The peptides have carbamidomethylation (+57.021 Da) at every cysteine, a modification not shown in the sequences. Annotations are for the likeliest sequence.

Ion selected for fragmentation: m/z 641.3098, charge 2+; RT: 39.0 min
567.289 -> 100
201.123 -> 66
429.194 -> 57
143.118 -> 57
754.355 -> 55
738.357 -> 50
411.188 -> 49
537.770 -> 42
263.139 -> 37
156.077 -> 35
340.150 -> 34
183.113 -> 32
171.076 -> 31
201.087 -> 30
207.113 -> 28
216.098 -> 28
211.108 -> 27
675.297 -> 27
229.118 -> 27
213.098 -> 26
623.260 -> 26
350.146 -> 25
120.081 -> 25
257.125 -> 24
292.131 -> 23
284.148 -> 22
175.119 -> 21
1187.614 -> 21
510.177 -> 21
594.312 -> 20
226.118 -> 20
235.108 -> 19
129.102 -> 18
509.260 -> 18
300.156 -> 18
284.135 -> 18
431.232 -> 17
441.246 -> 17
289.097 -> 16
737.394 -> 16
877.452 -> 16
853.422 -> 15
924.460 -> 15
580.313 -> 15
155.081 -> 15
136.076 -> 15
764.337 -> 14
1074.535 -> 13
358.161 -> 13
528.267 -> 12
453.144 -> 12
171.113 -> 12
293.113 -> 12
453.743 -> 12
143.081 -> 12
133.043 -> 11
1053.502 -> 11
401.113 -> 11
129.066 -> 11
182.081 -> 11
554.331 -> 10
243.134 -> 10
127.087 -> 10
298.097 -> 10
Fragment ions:
mz,ion
292.131,y2
754.355,y6
924.460,y8
1053.502,y9
229.118,b2
358.161,b3
429.194,b4
528.267,b5
853.422,b8
623.260,y5-H2O
211.108,b2-H2O
340.150,b3-H2O
411.188,b4-H2O
201.123,a2
300.156,internal VEA
350.146,internal PDH
510.177,internal PDHC
133.043,imm C(cam)
Interpretation: EVEAVIPDHCI
Estimated probability: 99%
Also possible: none found
Theoretical neutral mass: 1280.6071 Da
Precursor mass error: -1.6 ppm
Matched intensity: 33%
Bond coverage: 6 of 10
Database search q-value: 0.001
Source protein: Trifunctional enzyme subunit alpha, mitochondrial (HADHA, P40939)
Protein positions: 461-471
Organism: Homo sapiens
Termini: one end was not made by the enzyme
Stretches of unproven order: E1-V2, I6-D8, C10-I11

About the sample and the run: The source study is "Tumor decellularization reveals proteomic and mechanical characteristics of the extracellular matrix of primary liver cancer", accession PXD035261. The sample was taken from Homo sapiens. Decellularized ECM scaffolds homogenized, reduced (DTT), alkylated (CAA), deglycosylated (PNGase F), trypsin digested in SDC, C18 stage-tip desalted; nanoLC-MS/MS on ReproSil C18, 90 min gradient, Orbitrap Fusion Lumos, positive mode, DDA with HCD. Proteolysis: trypsin. Instrument used: Orbitrap Fusion Lumos. Fragmentation used: HCD.